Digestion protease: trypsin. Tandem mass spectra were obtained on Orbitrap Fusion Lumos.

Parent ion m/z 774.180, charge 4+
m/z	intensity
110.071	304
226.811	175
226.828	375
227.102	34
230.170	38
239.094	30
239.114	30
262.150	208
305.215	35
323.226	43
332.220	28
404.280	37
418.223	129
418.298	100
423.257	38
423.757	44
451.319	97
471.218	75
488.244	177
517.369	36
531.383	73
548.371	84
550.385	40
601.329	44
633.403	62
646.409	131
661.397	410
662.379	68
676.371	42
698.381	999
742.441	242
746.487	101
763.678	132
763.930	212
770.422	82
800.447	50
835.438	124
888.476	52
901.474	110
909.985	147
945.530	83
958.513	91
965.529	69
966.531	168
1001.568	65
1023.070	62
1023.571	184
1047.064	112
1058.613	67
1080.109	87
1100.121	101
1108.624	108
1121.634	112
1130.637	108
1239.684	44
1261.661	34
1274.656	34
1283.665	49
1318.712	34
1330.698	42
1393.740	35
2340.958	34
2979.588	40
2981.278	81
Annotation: y2 +SR at 262.150, y4 +PE at 488.244, y5 +L at 601.329, y6 +P at 698.381, y7 +H at 835.438, y7++ at 418.223, b1 +(tmtpro)-L at 418.298, b2 +L at 531.383, b3 +D at 646.409, b13++ at 909.985, b14++ +I at 966.531, b15++ +L at 1023.070, y4-NH3 at 471.218, b13-NH3++ at 901.474, PE internal at 227.102, TH internal at 239.114, imm H at 110.071, intact tag at 305.215
Top candidate: (tmtpro)-LLDQ(deam)ARYSSRPPEILLTHPLPESR (moderate)
Precursor neutral mass: 3092.691 Da